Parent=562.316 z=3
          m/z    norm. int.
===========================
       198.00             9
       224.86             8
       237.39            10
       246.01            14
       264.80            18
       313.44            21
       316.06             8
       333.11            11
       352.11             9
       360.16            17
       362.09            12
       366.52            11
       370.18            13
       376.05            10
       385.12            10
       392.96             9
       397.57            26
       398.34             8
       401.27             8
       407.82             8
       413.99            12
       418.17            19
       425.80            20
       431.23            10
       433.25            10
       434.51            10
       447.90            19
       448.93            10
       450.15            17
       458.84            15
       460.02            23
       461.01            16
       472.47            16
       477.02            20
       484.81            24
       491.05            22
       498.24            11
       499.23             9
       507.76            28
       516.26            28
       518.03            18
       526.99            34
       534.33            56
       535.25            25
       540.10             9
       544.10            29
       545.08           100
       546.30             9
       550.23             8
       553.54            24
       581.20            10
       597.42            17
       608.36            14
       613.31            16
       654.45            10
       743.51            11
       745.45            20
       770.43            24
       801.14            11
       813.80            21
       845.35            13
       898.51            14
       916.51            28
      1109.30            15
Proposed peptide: DFIIQEVAPLVDAVR (confidence 90%)
Intensity explained: 12%
Bonds covered: 5 of 14
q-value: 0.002
From protein: Peptidase M42 family protein (Amuc_0867, B2UQG5)
Residues: 24-38
Taxon: Akkermansia muciniphila
Order taken from the database: D1-I3, I4-Q5, E6-V7, P9-V11, D12-R15
Matched peaks: 534.33 = y10^2 | 916.51 = b8 | 613.31 = b11^2 | 458.84 = b8^2 | 845.35 = b7 | 376.05 = b3

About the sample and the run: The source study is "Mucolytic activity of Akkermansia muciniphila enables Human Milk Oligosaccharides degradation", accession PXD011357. Origin (species): Akkermansia muciniphila ATCC BAA-835. Conditions of this sample: strain: Muc T (ATCC BAA-835); material: cells; genotype: wild type; medium: basal medium with 0.5% purified mucin; time: 15 h. Digest: trypsin. Peptides were fragmented with CID and the spectra were recorded on LTQ Orbitrap. Fragments were measured at unit resolution, so match them within 0.5 m/z.